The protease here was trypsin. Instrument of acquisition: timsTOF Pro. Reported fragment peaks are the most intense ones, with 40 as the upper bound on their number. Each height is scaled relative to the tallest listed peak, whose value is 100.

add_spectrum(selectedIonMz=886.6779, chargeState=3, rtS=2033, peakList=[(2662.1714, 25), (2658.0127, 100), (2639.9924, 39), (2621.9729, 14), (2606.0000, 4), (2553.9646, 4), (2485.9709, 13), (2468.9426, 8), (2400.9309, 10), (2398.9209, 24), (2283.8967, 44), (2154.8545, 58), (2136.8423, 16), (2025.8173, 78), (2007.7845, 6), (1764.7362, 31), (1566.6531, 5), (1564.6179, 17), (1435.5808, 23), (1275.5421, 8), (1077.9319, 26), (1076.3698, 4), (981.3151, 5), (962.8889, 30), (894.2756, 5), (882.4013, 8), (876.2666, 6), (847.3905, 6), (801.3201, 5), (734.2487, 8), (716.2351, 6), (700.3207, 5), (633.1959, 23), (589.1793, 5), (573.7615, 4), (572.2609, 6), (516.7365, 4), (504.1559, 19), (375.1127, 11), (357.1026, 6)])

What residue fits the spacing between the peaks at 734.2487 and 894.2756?
The gap is 160.0269, which matches cysteine (C) with carbamidomethylation, residue mass 160.0306.

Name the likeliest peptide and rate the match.
1. DGSDEETC[Carbamidomethyl]SLEC[Carbamidomethyl]ENGQFQC[Carbamidomethyl]AHGK, firm, 99%

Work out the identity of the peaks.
{"572.2609": "y5", "700.3207": "y6", "847.3905": "y7", "516.7365": "y9^2", "573.7615": "y10^2", "1275.5421": "y11", "1435.5808": "y12", "1564.6179": "y13", "1764.7362": "y15", "962.8889": "y16^2", "2025.8173": "y17", "2154.8545": "y18", "1077.9319": "y18^2", "2283.8967": "y19", "2398.9209": "y20", "2485.9709": "y21", "375.1127": "b4", "504.1559": "b5", "633.1959": "b6", "734.2487": "b7", "894.2756": "b8", "981.3151": "b9", "2007.7845": "y17-H2O", "2136.8423": "y18-H2O", "2468.9426": "y21-NH3", "357.1026": "b4-H2O", "716.2351": "b7-H2O", "876.2666": "b8-H2O", "1076.3698": "b10-H2O", "2658.0127": "parent"}